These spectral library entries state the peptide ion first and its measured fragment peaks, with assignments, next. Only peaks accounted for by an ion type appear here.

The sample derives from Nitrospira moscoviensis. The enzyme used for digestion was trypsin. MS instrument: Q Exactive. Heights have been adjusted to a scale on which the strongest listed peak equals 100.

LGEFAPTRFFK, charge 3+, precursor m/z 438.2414
102.056 / 7 = imm(E)
112.087 / 4 = imm(R-NH3)
120.081 / 100 = imm(F)
129.103 / 19 = y1-H2O
130.086 / 10 = y1-NH3
141.103 / 3 = internal-AP-CO
143.118 / 7 = a2
147.113 / 15 = y1
159.077 / 9 = internal-GE-CO
169.098 / 3 = internal-AP
171.113 / 9 = b2
187.072 / 18 = internal-GE
191.118 / 13 = internal-FA-CO
219.114 / 5 = internal-FA
249.123 / 7 = internal-EF-CO
259.108 / 3 = internal-EF-H2O
277.118 / 4 = internal-EF
316.129 / 3 = internal-GEF-H2O
334.140 / 13 = internal-GEF
355.210 / 4 = internal-PTR
398.230 / 10 = y6++
433.750 / 4 = y7++
649.344 / 3 = internal-PTRFF
698.399 / 3 = y5
777.438 / 3 = y6-H2O
778.427 / 4 = y6-NH3
795.453 / 36 = y6
866.492 / 8 = y7
Est. probability: 99%

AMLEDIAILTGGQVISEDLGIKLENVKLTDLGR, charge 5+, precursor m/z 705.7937
243.109 / 77 = internal-GGQ
243.135 / 28 = internal-LE
245.077 / 20 = internal-ED
285.157 / 24 = internal-GQV
286.141 / 12 = internal-DLG
298.213 / 12 = internal-IAI
300.157 / 31 = internal-DIA
316.168 / 23 = b3
332.109 / 23 = internal-SED
340.151 / 19 = internal-LED-H2O
342.177 / 31 = internal-GGQV
344.158 / 41 = internal-TGGQ
345.225 / 100 = y3
358.162 / 57 = internal-LED
429.197 / 23 = internal-EDIA
443.223 / 34 = y4-NH3
460.255 / 17 = y4
489.203 / 13 = internal-MLED
560.240 / 23 = b5
561.304 / 48 = y5
667.375 / 23 = y18+++
673.320 / 31 = b6
674.390 / 63 = y6
693.413 / 29 = y12++
716.372 / 14 = a7
744.363 / 69 = b7
778.464 / 34 = y14++
802.481 / 43 = y7
835.010 / 36 = y15++
857.445 / 38 = b8
892.518 / 14 = y16++
901.548 / 14 = y8
957.041 / 20 = y17++
957.551 / 25 = y17++ isotope
1000.557 / 99 = y18++
1015.593 / 22 = y9
1057.102 / 63 = y19++
1106.634 / 26 = y20++
1144.625 / 30 = y10
1257.716 / 37 = y11
1385.811 / 31 = y12
1555.912 / 15 = y14
Est. probability: 99%

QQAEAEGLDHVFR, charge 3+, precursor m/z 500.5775
110.071 / 59 = imm(H)
120.081 / 15 = imm(F)
143.117 / 13 = internal-GL-CO
158.091 / 13 = y1-NH3
171.111 / 11 = internal-GL
173.091 / 69 = internal-AE-CO
175.118 / 57 = y1
183.076 / 24 = internal-AE-H2O
187.070 / 19 = internal-EG
201.086 / 97 = internal-AE
239.113 / 34 = b2-H2O
240.096 / 100 = b2-NH3
253.092 / 14 = internal-DH
258.107 / 13 = internal-AEG
272.123 / 20 = internal-AEA
279.659 / 49 = y4++
310.148 / 12 = b3-H2O
311.132 / 32 = b3-NH3
322.185 / 57 = y2
337.172 / 21 = y5++
393.713 / 14 = y6++
421.252 / 57 = y3
422.219 / 49 = y7++
439.191 / 15 = b4-H2O
477.742 / 26 = y8-H2O++
486.745 / 11 = y8++
510.223 / 25 = b5-H2O
522.264 / 28 = y9++
558.312 / 93 = y4
577.776 / 19 = y10-H2O++
673.335 / 62 = y5
696.287 / 29 = b7-H2O
786.415 / 15 = y6
843.442 / 57 = y7
924.391 / 10 = b9-H2O
972.472 / 25 = y8
Est. probability: 99%

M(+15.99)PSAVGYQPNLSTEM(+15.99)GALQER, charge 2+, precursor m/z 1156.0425
175.120 / 14 = y1
181.098 / 27 = b2-CH4SO
193.098 / 6 = internal-GY-CO
212.103 / 6 = internal-PN
217.101 / 8 = a2
221.092 / 7 = internal-GY
238.119 / 9 = internal-PSA-H2O
245.096 / 46 = b2
256.129 / 9 = internal-PSA
268.129 / 9 = b3-CH4SO
292.129 / 8 = internal-YQ
304.161 / 8 = y2
314.117 / 16 = b3-H2O
332.128 / 14 = b3
339.168 / 13 = b4-CH4SO
349.152 / 7 = internal-GYQ
355.198 / 16 = internal-PSAV
385.155 / 32 = b4-H2O
403.165 / 28 = b4
432.225 / 10 = y3
438.236 / 20 = b5-CH4SO
474.240 / 18 = a5
495.257 / 10 = b6-CH4SO
502.234 / 26 = b5
545.306 / 10 = y4
559.258 / 10 = b6
658.324 / 12 = b7-CH4SO
673.362 / 15 = y6
722.319 / 7 = b7
756.399 / 14 = y7-CH4SO
786.377 / 14 = y14-H2O++
820.404 / 11 = y7
850.379 / 6 = b8
986.491 / 9 = y9-CH4SO
1050.492 / 6 = y9
1073.522 / 17 = y20-H2O++
1137.523 / 17 = y10
1397.704 / 100 = y13-CH4SO
1444.684 / 7 = y13-NH3
1461.703 / 58 = y13
1525.761 / 14 = y14-CH4SO
1572.747 / 6 = y14-NH3
1589.753 / 8 = y14
1688.824 / 14 = y15-CH4SO
1745.852 / 38 = y16-CH4SO
1752.850 / 7 = y15
1809.853 / 19 = y16
1844.915 / 10 = y17-CH4SO
1908.896 / 6 = y17
Est. probability: 99%